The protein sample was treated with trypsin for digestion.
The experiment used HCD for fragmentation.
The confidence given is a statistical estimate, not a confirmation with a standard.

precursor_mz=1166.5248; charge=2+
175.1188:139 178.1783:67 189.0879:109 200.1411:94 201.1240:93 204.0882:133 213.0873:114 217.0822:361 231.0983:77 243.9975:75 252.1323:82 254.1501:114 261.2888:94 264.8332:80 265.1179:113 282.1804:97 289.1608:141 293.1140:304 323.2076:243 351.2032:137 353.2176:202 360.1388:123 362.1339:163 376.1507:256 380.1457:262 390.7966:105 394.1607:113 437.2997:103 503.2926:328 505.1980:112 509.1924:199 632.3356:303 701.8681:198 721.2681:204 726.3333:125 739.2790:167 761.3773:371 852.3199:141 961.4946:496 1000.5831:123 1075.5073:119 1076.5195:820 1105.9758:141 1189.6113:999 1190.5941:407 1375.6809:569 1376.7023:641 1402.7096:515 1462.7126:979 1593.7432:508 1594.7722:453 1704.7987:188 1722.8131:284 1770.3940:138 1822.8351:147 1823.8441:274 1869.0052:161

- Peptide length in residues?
  19 residues.

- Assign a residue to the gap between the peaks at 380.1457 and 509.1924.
  It works out to 129.0467, which fits glutamate (E) (residue mass 129.0426).

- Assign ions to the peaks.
  y1 +R = 175.1188; y2 +N = 289.1608; y4 +TI = 503.2926; y5 +E = 632.3356; y6 +E = 761.3773; y8 +TV = 961.4946; y9 +D = 1076.5195; y10 +L = 1189.6113; y11 +W = 1375.6809; y12 +S = 1462.7126; y13 +M = 1593.7432; y14 +E = 1722.8131; y15 +T = 1823.8441; b2 +SE = 217.0822; b3 +Y = 380.1457; b4 +E = 509.1924; b6 +TE = 739.2790; y14-H2O = 1704.7987; b3-H2O = 362.1339; b6-H2O = 721.2681; a2 = 189.0879; int. TV = 201.1240; int. ET-H2O = 213.0873; int. ET = 231.0983; int. EY-CO = 265.1179; int. EY = 293.1140; int. ETE = 360.1388; int. YET-H2O = 376.1507; int. YET = 394.1607

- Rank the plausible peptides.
  SEYETEMSWLDTVEETINR [confident, 99%]

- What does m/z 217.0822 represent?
  m/z 217.0822 is b2: the first 2 residues (SE), charge 1+.